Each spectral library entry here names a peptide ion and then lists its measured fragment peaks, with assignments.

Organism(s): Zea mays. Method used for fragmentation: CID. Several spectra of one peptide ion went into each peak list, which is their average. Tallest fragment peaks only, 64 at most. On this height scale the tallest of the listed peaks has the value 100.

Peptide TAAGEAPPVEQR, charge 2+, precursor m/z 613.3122
252.129  1, 266.113  2
272.135  1, 301.146  5 <b4+>
303.171  3 <y2+>, 310.130  2
312.130  2, 315.165  2
323.122  1, 350.211  2
357.136  1, 359.152  3
363.194  4 <y6++>, 384.185  2
385.163  2, 402.196  3 <a5+>
412.176  8 <b5-H2O+>, 430.186  5 <b5+>
432.215  4 <y3+>, 433.212  1 <y3+ iso1>
438.189  2, 442.225  1
449.197  1, 456.199  4
473.226  3 <a6+>, 483.206  11
484.219  2, 501.221  8 <b6+>
527.765  2, 528.759  1
531.281  2 <y4+>, 533.176  1
546.187  3, 564.279  1
568.726  1, 575.934  1
594.205  1, 599.714  1
604.239  1, 604.304  5 <parent-H2O++>
605.717  1, 620.309  1
628.332  15 <y5+>, 650.233  3
673.340  2, 673.362  2
674.357  1, 695.324  2 <b8+>
707.392  1, 708.361  4 <y6-NH3+>
721.279  1, 725.381  100 <y6+>
728.411  2, 794.734  1
796.419  42 <y7+>, 851.407  1
851.907  2, 859.806  2
925.455  10 <y8+>, 941.516  1
951.335  7, 982.480  23 <y9+>
1053.518  15 <y10+>, 1114.402  3
Confidence in the match: confident

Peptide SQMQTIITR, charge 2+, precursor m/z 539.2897
216.094  11 <b2+>, 259.135  2 <y2-NH3+>
276.160  4 <y2+>, 330.103  3 <b3-NH3+>
347.134  6 <b3+>, 389.245  15 <y3+>
430.205  1, 431.733  2 <y7++>
456.225  3, 457.201  2
472.178  3, 475.190  4 <b4+>
486.756  2 <y8-H2O++>, 487.764  2
502.326  20 <y4+>, 504.242  3
507.251  3, 522.261  3
541.199  2, 558.227  2 <b5-H2O+>
587.304  2, 591.271  1
600.316  2, 603.372  63 <y5+>
613.350  2, 619.328  2
645.349  2, 658.406  2
671.304  4 <b6-H2O+>, 691.348  2
712.315  4, 713.416  6 <y6-H2O+>
714.402  10 <y6-NH3+>, 715.418  7
731.430  68 <y6+>, 747.359  5
844.456  5 <y7-H2O+>, 845.445  9 <y7-NH3+>
847.407  3, 847.462  2
848.398  3, 849.404  10
862.468  100 <y7+>, 956.484  3
972.478  2, 973.496  12 <y8-NH3+>
975.512  2
Confidence in the match: confident

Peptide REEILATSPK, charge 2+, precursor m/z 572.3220
244.159  38 <y2+>, 313.183  3 <y3-H2O+>
331.191  14 <y3+>, 398.160  3 <b3-NH3+>
415.187  11 <b3+>, 432.238  11 <y4+>
441.727  4 <b8-H2O++>, 442.232  5
503.272  8 <y5+>, 511.241  3 <b4-NH3+>
528.270  23 <b4+>, 541.297  8
541.797  8, 543.296  3
550.301  8, 554.300  16
557.308  6, 563.307  21 <parent-H2O++>
563.804  30 <parent-NH3++>, 613.353  6 <a5+>
616.358  7 <y6+>, 641.354  32 <b5+>
684.390  10 <a6+>, 712.386  39 <b6+>
729.434  6 <y7+>, 769.414  16
778.398  4, 785.440  18 <a7+>
795.426  17 <b7-H2O+>, 812.454  3
813.434  44 <b7+>, 828.452  4
838.429  6, 842.446  5
854.469  4, 855.454  5
856.444  19, 858.477  6 <y8+>
870.456  7, 872.471  49 <a8+>
882.456  29 <b8-H2O+>, 900.465  100 <b8+>
987.521  3 <y9+>, 1014.537  3
1015.529  8, 1084.571  2
1085.574  2
Confidence in the match: confident

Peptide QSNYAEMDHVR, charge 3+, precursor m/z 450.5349
202.079  6 <int SN>, 217.096  6
233.086  8, 261.082  12 <int EM>
274.181  18 <y2+>, 283.099  5
295.094  5, 312.126  15 <b3-H2O+>
313.106  9 <b3-NH3+>, 320.112  9
329.155  7 <y5++>, 330.097  5
332.115  6, 365.135  6 <int SNY>
384.668  27 <y6-H2O++>, 393.674  14 <y6++>
394.212  10 <y3-NH3+>, 411.238  58 <y3+>
413.141  7, 429.193  18 <y7++>
431.150  6, 433.198  7
445.193  7, 447.188  10
448.178  13, 459.147  6
462.703  5, 475.185  34 <b4-H2O+>
476.171  9 <b4-NH3+>, 485.175  6
492.675  5, 493.190  8 <b4+>
495.156  10, 510.723  19 <y8++>
513.169  9 <int EMDH>, 526.264  83 <y4+>
546.225  20 <b5-H2O+>, 547.210  7 <b5-NH3+>
550.226  6, 550.714  11
559.227  14 <y9-NH3++>, 578.211  11
593.743  6, 639.288  6 <y5-H2O+>
640.276  7 <y5-NH3+>, 657.303  100 <y5+>
667.289  14, 675.261  23 <b6-H2O+>
683.271  6, 701.311  6
719.272  6, 768.334  27 <y6-H2O+>
769.326  15 <y6-NH3+>, 770.319  7 <y6-NH3+ iso1>
786.344  100 <y6+>, 796.331  12
804.405  6, 822.344  6
839.370  14 <y7-H2O+>, 840.363  7 <y7-NH3+>
857.380  62 <y7+>, 867.358  20
1020.446  6 <y8+>, 1022.444  7
Confidence in the match: confident

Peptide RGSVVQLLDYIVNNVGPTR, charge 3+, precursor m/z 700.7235
213.159  15 <int IV>, 314.175  22 <b6++>
329.188  20, 356.716  14
373.212  17 <y3+>, 404.759  18
427.266  20 <b8++>, 430.233  55 <y4+>
453.219  10, 484.777  68 <b9++>
500.302  11, 528.248  12
529.300  53 <y5+>, 552.303  22
566.306  45 <b10++>, 622.846  27 <b11++>
627.344  36 <b6+>, 642.338  10
643.337  54 <y6+>, 645.354  16
672.382  10 <b12++>, 676.849  14
688.833  18, 690.789  13
695.021  21 <parent-NH3+++>, 695.320  17
695.878  17, 712.444  10 <a7+>
723.456  13, 725.315  16
740.434  31 <b7+>, 749.369  21
755.397  15, 757.391  100 <y7+>
758.379  18, 759.401  10
778.924  12, 786.420  24 <b14++>
787.414  17, 815.434  14
826.527  12, 828.442  13
836.470  21 <b8-NH3+>, 837.024  13
852.385  12, 853.502  19 <b8+>
856.453  73 <y8+>, 858.438  10
858.499  12, 864.468  19 <b16++>
867.197  13, 875.445  12
896.562  10, 908.877  10
921.985  11, 928.454  16
968.537  88 <b9+>, 972.941  14
991.353  15, 1016.557  11
1118.588  11, 1131.591  29 <b10+>
1245.672  14, 1249.657  11
Confidence in the match: confident